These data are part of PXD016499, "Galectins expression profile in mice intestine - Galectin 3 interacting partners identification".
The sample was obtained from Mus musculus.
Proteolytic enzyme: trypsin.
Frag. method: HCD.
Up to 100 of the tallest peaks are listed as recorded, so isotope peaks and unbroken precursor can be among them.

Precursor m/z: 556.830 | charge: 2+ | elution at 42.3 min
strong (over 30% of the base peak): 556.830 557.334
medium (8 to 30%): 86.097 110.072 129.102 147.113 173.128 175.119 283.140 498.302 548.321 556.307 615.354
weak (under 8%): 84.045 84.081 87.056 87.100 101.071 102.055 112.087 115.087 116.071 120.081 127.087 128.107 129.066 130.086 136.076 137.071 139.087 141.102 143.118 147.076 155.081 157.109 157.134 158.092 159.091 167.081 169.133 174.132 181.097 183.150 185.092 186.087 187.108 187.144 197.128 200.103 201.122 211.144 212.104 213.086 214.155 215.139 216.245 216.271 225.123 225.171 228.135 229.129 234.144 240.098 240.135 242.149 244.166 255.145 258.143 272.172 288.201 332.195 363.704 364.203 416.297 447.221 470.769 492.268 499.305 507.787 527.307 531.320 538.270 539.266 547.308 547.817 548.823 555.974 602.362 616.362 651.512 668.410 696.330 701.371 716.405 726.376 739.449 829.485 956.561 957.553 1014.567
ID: RLLDGLAQAR
Certainty: almost certain
Elemental formula: C47H85N17O14
Calculated mass: 1111.6462 Da
Matched intensity: 53%
Bonds covered: 5 of 9
From protein: 1-phosphatidylinositol 4,5-bisphosphate phosphodiesterase beta-3 (Plcb3, P51432)
Species: Mus musculus
Neutral mass: 1111.645 Da
Order not fixed by the main ion series: L2-D4, G5-L6, Q8-A9
Annotation: Imm-Q-NH3 at 84.045, Imm-L/I at 86.097, Imm-L/I isotope at 87.100, Imm-Q at 101.071, Imm-R-NH3 at 112.087, y1-H2O+ at 157.109, y1-NH3+ at 158.092, y1+ at 175.119, y2-NH3+ at 229.129, int. GLA at 242.149, b4+ at 498.302, b4+ isotope at 499.305, parent-H2O++ at 547.817, parent-NH3++ at 548.321, parent-NH3++ isotope at 548.823, parent++ at 556.830, parent++ isotope at 557.334, y6+ at 615.354, y6+ isotope at 616.362, b6+ at 668.410, b7+ at 739.449, y9+ at 956.561